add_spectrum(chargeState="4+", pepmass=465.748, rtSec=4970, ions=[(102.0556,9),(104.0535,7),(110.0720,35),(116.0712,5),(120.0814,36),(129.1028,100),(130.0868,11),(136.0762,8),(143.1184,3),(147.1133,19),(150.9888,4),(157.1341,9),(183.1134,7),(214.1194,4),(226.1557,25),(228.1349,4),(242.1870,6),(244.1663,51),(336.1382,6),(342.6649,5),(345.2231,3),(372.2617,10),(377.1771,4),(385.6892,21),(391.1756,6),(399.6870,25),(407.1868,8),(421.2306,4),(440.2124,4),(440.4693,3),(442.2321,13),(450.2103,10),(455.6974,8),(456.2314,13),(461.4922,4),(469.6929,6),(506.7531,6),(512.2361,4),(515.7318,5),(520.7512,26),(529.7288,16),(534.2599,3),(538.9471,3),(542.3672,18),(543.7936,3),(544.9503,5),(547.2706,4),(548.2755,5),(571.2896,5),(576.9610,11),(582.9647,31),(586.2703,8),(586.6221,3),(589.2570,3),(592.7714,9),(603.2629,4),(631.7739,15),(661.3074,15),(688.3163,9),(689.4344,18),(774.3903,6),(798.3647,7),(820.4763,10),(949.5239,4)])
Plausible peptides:
* INQRFDHEMFGLKPK | 99%
Chemical formula: C84H130N24O22S
Monoisotopic mass: 1858.9512 Da
Share of listed intensity explained: 64%
Backbone bonds with an ion: 11 of 14
Protein: Flavin-containing monooxygenase 5 (FMO5, P49326)
Position in protein: 261-275
Species: Homo sapiens
Order not shown by the fragments: Q3-D6
Matched peaks: 102.06 is E immonium, 104.05 is M immonium, 110.07 is H immonium, 120.08 is F immonium, 129.10 is y1-18, 130.09 is y1-17, 147.11 is y1, 226.16 is y2-18, 228.13 is b2, 242.19 is int. LK, 244.17 is y2, 336.14 is int. MFG, 345.22 is y6(2+), 372.26 is y3, 456.23 is b7(2+), 461.49 is precursor-17(4+), 512.24 is b8-17(2+), 520.75 is b8(2+), 542.37 is y5, 543.79 is y9(2+), 544.95 is y13(3+), 582.96 is y14(3+), 586.27 is b9(2+), 688.32 is b11(2+), 689.43 is y6, 774.39 is b6, 820.48 is y7, 949.52 is y8

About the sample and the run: Sample source (organism): Homo sapiens. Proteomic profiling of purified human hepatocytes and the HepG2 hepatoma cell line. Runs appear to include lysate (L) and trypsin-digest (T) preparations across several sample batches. The proteins had been digested by trypsin. Fragmentation = HCD.